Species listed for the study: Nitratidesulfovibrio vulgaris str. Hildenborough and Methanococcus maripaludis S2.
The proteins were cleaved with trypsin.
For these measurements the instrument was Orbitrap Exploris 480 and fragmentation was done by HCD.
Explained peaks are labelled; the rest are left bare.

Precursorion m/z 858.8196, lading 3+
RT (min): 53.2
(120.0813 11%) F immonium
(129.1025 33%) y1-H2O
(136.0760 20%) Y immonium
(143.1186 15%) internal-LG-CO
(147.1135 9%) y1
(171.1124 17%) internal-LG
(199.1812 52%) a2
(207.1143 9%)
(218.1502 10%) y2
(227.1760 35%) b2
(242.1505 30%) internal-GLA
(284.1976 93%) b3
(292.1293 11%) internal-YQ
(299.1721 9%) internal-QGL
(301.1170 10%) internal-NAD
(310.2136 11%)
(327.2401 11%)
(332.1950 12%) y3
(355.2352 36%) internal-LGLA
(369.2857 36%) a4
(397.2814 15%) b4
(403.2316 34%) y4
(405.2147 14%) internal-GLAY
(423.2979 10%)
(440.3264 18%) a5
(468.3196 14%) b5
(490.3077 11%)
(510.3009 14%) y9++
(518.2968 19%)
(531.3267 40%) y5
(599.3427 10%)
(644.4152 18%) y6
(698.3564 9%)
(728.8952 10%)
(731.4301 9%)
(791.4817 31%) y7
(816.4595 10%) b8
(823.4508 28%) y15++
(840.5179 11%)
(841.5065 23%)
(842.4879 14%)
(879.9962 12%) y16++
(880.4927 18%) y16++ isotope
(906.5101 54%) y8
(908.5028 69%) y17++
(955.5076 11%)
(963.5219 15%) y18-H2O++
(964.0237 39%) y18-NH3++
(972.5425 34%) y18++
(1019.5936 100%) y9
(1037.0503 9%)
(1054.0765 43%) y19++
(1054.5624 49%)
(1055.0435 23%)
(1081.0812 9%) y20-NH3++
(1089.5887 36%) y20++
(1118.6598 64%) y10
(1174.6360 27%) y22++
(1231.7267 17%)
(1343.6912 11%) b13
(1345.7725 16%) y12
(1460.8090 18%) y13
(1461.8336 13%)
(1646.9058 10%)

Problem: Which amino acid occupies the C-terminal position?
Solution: Lysine (K).

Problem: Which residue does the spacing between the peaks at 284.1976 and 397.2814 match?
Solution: It works out to 113.0838, which fits leucine or isoleucine (L/I) (residue mass 113.0841).

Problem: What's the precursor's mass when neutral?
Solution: 2573.437 Da, from (m/z − 1.00728) × 3.

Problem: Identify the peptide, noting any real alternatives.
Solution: LLGLAYQGLNADNLVIDFIKANAK, 99%

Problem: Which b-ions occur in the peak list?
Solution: b2, b3, b4, b5, b8 and b13.

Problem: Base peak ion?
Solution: Peak m/z 1019.5936 -> y9: the last 9 residues (IDFIKANAK), charge 1+.

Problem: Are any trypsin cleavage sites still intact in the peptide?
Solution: Missed sites: 1, after K20.